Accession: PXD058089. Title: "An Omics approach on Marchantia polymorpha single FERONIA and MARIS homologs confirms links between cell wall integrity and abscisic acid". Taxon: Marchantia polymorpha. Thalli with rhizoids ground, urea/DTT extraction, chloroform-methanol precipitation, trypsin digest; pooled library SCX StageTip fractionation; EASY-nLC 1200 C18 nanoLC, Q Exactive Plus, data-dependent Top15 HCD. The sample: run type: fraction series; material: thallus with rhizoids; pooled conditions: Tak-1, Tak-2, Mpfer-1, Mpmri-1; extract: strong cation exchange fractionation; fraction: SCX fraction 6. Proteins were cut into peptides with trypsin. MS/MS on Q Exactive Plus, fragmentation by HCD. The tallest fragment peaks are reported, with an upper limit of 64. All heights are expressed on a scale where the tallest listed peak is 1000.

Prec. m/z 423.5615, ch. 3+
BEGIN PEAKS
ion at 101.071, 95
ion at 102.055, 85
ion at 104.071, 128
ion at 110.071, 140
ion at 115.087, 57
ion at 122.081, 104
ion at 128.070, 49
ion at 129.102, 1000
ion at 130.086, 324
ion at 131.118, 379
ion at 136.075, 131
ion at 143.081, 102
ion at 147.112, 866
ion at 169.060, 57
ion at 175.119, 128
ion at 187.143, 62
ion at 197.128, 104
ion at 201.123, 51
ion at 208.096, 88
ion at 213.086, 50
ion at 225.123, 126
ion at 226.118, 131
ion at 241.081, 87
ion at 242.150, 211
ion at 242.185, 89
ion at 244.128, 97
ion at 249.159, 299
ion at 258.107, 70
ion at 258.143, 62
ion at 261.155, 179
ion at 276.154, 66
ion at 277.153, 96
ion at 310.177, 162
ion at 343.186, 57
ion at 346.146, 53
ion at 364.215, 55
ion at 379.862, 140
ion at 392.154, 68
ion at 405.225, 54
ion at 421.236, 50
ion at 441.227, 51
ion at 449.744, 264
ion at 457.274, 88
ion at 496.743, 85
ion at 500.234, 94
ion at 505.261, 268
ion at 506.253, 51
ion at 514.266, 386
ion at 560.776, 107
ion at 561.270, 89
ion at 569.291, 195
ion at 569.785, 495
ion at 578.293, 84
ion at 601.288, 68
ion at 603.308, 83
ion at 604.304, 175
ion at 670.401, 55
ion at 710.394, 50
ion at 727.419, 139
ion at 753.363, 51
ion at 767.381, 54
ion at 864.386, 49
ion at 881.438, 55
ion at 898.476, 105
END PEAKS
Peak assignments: 147.112 y1 +K, 261.155 y2 +N, 457.274 y4 +PV, 670.401 y6 +GR, 727.419 y7 +G, 364.215 y7^2+, 421.236 y8^2+ +N, 898.476 y9 +G, 449.744 y9^2+, 514.266 y10^2+ +E, 578.293 y11^2+ +Q, 242.150 b2 +LQ, 129.102 y1-H2O, 130.086 y1-NH3, 244.128 y2-NH3, 710.394 y7-NH3, 441.227 y9-NH3^2+, 505.261 y10-H2O^2+, 569.291 y11-H2O^2+, 569.785 y11-NH3^2+, 225.123 b2-NH3, 197.128 PV internal, 258.107 QE internal, 101.071 imm. Q, 102.055 imm. E
ID: LQEGNGGRPVNK
Reliability: very high
Formula: C52H89N19O18; Theoretical neutral mass: 1267.6633 Da; Mass error: -0.5 ppm; Cleavages seen: 9 of 11; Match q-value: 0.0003; Source protein: Elongation factor Ts, mitochondrial (EFTS, A0A176WAV9); Position in protein: 333-344; Measured neutral mass: 1267.663 Da; Stretches of unproven order: G7-R8, P9-V10